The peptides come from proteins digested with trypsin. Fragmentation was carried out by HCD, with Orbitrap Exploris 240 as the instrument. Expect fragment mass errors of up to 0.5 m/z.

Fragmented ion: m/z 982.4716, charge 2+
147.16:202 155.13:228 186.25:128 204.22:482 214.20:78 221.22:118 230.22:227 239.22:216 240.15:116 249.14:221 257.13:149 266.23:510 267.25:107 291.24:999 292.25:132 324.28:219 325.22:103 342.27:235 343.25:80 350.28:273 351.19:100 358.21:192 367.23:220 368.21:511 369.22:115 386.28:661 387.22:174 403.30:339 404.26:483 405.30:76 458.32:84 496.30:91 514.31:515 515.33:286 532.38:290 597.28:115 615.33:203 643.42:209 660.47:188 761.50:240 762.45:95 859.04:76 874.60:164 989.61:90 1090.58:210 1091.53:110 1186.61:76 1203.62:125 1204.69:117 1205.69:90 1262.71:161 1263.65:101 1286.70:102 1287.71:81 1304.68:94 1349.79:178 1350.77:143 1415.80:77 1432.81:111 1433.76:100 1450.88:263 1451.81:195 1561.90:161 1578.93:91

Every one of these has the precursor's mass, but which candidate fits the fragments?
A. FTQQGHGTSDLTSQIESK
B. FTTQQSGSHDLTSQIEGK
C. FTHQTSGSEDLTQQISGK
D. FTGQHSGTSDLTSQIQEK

The answer is C, FTHQTSGSEDLTQQISGK.

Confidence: confident, 99%
Fragment annotation:
mz,ion
147.16,y1
204.22,y2
291.24,y3
404.26,y4
532.38,y5
660.47,y6
761.50,y7
874.60,y8
989.61,y9
1205.69,y11
1262.71,y12
1349.79,y13
1450.88,y14
1578.93,y15
249.14,b2
386.28,b3
514.31,b4
615.33,b5
1090.58,b10
1203.62,b11
1304.68,b12
186.25,y2-H2O
643.42,y6-NH3
368.21,b3-H2O
496.30,b4-H2O
597.28,b5-H2O
1186.61,b11-NH3
1286.70,b12-H2O
1415.80,b13-NH3
221.22,a2
358.21,a3
1432.81,y14-H2O or b13
369.22,b3-H2O 13C
387.22,b3 13C
405.30,y4 13C
762.45,y7 13C
1091.53,b10 13C
1204.69,b11 13C
1263.65,y12 13C
1287.71,b12-H2O 13C
1350.77,y13 13C
1451.81,y14 13C